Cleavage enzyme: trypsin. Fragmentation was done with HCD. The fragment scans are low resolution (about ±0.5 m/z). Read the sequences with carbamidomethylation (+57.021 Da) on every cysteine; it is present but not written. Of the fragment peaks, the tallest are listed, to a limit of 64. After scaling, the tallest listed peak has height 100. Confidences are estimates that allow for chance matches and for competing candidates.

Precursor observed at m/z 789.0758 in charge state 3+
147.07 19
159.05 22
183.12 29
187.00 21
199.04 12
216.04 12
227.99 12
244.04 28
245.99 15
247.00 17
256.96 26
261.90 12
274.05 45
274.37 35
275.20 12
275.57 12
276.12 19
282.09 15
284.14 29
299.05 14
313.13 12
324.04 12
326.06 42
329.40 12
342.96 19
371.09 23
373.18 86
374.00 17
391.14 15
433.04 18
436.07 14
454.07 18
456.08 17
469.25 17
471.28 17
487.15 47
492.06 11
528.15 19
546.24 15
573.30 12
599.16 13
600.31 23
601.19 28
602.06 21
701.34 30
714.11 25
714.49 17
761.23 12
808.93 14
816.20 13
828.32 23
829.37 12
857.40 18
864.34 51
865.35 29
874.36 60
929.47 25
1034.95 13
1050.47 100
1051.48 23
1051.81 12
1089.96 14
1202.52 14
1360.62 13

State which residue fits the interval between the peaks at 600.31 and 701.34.
A residue mass of 101.05, that of threonine (T), matches the observed gap of 101.03.

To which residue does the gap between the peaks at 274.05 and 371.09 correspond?
Gap 97.04: proline (P), residue mass 97.05.

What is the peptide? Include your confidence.
LCPLDQFLNTISVYTLNPEK [confident]

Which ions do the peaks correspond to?
  147.07 y1 +K
  276.12 y2 +E
  373.18 y3 +P
  487.15 y4 +N
  244.04 y4²⁺
  600.31 y5 +L
  701.34 y6 +T
  864.34 y7 +Y
  1050.47 y9 +SV
  274.05 b2 +LC
  371.09 b3 +P
  599.16 b5 +LD
  874.36 b7 +QF
  1202.52 b10 +LNT
  573.30 y10-H2O²⁺
  1360.62 y12-H2O
  245.99 a2
  374.00 y3+i
  865.35 y7+i
  1051.48 y9+i

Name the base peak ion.
The identity of the m/z 1050.47 peak is y9: the last 9 residues (SVYTLNPEK), charge 1+.

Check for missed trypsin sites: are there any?
Zero.

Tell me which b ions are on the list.
b2, b3, b5, b7 and b10.